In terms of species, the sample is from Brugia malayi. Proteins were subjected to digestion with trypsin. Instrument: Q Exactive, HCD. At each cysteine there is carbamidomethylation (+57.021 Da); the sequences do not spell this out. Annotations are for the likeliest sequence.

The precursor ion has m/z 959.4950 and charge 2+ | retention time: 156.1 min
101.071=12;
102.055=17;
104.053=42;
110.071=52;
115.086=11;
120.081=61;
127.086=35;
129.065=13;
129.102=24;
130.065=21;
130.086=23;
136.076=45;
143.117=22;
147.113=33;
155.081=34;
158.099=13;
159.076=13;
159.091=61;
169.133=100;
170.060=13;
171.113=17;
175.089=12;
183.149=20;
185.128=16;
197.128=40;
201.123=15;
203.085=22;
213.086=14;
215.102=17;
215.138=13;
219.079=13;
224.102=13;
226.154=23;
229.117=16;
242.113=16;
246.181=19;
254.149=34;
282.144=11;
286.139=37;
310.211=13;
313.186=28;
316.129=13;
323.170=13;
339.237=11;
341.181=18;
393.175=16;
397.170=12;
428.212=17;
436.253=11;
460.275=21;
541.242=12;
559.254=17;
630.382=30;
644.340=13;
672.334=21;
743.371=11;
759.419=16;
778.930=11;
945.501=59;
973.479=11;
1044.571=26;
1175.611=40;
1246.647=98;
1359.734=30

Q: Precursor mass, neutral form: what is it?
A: With 1.00728 as the proton mass, (m/z − 1.00728) × 2 = 1916.975 Da.

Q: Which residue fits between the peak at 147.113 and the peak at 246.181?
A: The peaks are 99.068 apart, matching valine (V) with residue mass 99.068.

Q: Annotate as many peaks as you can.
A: 147.113 (y1), 246.181 (y2), 460.275 (y4), 630.382 (y6), 759.419 (y7), 945.501 (y8), 1044.571 (y9), 1175.611 (y10), 1246.647 (y11), 1359.734 (y12), 219.079 (b2), 559.254 (b6), 672.334 (b7), 743.371 (b8), 973.479 (b10), 129.102 (y1-H2O), 130.086 (y1-NH3), 541.242 (b6-H2O), 644.340 (a7), 224.102 (int. SGP-H2O), 242.113 (int. SGP), 254.149 (int. GPV), 286.139 (int. GLD), 310.211 (int. PVI), 341.181 (int. SGPV), 102.055 (imm. E), 104.053 (imm. M), 159.091 (imm. W)

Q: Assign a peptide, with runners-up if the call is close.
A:
* MSSGPVIAMVWEGLDVVK: high

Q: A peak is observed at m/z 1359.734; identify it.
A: The signal at m/z 1359.734 is annotated y12: the last 12 residues (IAMVWEGLDVVK), charge 1+.